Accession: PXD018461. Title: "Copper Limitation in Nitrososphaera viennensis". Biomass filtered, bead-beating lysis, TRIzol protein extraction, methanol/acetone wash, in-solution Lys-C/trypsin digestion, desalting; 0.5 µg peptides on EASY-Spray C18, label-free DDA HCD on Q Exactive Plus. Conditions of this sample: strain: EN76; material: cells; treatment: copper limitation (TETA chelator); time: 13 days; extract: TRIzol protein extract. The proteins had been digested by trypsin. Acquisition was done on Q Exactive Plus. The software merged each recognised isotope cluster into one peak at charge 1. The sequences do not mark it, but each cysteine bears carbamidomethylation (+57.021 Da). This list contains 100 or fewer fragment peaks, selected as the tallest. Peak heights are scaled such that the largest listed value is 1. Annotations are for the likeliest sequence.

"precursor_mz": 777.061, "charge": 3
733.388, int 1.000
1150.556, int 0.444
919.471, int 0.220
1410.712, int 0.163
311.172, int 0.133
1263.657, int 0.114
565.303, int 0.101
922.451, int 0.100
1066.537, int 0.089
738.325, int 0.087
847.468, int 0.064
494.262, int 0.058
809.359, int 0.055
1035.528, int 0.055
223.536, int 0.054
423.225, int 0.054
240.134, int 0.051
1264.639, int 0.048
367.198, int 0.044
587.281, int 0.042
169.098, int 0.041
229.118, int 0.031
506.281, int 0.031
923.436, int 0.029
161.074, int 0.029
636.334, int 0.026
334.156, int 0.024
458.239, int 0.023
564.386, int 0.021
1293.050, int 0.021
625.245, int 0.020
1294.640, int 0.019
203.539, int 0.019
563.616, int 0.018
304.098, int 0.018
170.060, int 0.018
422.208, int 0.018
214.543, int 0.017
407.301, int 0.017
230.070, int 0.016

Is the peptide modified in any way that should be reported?
No reportable modification.

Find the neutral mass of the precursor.
2328.161 Da, found by subtracting 1.00728 from the m/z and multiplying the difference by 3.

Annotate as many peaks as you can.
y3 +FEK = 423.225; y4 +A = 494.262; y5 +A = 565.303; y6 +A = 636.334; y7 +P = 733.388; y7 2+ = 367.198; y8 +W = 919.471; y9 +F = 1066.537; y11 +DI = 1294.640; b3 +GMD = 304.098; b6 +PSH = 625.245; b7 +I = 738.325; b8 +A = 809.359; b9 +L = 922.451; b10 +I = 1035.528; b11 +D = 1150.556; b12 +I = 1263.657; b13 +F = 1410.712; a2 = 161.074; internal PA = 169.098; internal ID = 229.118; internal PAA = 240.134; internal PAAA = 311.172; internal FW = 334.156; internal PAAAF = 458.239; internal PAAAFE = 587.281

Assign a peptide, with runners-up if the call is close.
GMDPSHIALIDIFWPAAAFEK - 99%

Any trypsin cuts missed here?
Missed sites: 0.

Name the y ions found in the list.
y3, y4, y5, y6, y7, y8, y9 and y11.

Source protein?
DNA polymerase sliding clamp (pcn, A0A060HU81), residues 40 to 60.